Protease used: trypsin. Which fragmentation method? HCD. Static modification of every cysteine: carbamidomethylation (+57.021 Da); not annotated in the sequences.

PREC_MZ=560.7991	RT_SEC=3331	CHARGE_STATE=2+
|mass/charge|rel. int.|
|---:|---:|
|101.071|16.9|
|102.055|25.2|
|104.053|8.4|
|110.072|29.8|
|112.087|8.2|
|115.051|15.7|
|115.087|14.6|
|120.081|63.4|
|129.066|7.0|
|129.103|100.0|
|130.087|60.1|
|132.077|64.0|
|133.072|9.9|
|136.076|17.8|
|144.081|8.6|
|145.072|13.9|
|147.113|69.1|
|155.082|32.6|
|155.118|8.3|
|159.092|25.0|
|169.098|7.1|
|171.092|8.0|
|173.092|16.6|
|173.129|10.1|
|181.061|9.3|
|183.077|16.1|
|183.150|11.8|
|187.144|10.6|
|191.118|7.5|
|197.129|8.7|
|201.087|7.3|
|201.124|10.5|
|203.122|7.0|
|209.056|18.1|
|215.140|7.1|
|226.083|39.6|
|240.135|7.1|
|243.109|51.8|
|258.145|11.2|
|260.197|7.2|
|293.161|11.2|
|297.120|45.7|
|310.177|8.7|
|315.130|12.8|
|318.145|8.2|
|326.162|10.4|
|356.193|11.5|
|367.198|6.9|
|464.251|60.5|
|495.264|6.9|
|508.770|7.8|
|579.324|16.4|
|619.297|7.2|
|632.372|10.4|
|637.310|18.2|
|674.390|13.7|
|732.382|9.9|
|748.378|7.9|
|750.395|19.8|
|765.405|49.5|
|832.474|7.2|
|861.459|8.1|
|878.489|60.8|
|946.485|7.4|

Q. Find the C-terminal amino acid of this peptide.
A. K, lysine.

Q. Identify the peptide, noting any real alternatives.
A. NQLWRFEK
Match probability: 99%
Alternative assignments: none

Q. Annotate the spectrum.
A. 129.103 is y1-H2O; 147.113 is y1; 120.081 is immonium F; 878.489 is y6; 130.087 is y1-NH3; 243.109 is b2; 765.405 is y5; 226.083 is b2-NH3; 102.055 is immonium E; 159.092 is immonium W; 101.071 is immonium Q; 579.324 is y4; 356.193 is b3; 258.145 is y2-H2O; 112.087 is immonium R-NH3; 861.459 is y6-NH3; 748.378 is y5-NH3; 619.297 is int WRFE; 495.264 is y7-NH3++

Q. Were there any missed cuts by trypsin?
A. Missed cleavage count: 1; located after R5.

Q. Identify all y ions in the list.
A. y1, y4, y5 and y6.